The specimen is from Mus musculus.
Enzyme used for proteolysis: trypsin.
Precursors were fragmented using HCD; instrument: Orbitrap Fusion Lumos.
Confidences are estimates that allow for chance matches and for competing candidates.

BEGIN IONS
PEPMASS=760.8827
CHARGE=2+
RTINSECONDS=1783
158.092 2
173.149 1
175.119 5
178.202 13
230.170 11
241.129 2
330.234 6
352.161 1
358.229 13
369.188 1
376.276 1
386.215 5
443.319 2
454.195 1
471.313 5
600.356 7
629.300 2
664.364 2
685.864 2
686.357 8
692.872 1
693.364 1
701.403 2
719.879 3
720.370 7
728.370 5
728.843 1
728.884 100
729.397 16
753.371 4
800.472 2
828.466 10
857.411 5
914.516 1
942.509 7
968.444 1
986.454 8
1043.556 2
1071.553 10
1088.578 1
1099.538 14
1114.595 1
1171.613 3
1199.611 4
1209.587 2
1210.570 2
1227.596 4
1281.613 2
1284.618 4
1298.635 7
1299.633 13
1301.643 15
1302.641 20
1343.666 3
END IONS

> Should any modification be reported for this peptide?
Yes, namely a TMT 6/10/11-plex tag on the N-terminus and oxidation on M9.

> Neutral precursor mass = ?
1519.751 Da; that is (m/z − 1.00728) times 2.

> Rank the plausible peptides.
1. [TMT6plex]-QIEEVNEQM[Oxidation]R, probability 99%

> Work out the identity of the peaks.
158.092 = y1-NH3; 175.119 = y1; 230.170 = whole tag; 330.234 = a1; 358.229 = b1; 386.215 = y3-CH4SO; 443.319 = a2; 471.313 = b2; 600.356 = b3; 629.300 = y5-CH4SO; 701.403 = a4; 728.370 = y6-CH4SO; 728.884 = precursor-CH4SO^2+; 729.397 = b4; 800.472 = a5; 828.466 = b5; 857.411 = y7-CH4SO; 914.516 = a6; 942.509 = b6; 986.454 = y8-CH4SO; 1043.556 = a7; 1071.553 = b7; 1099.538 = y9-CH4SO; 1171.613 = a8; 1199.611 = b8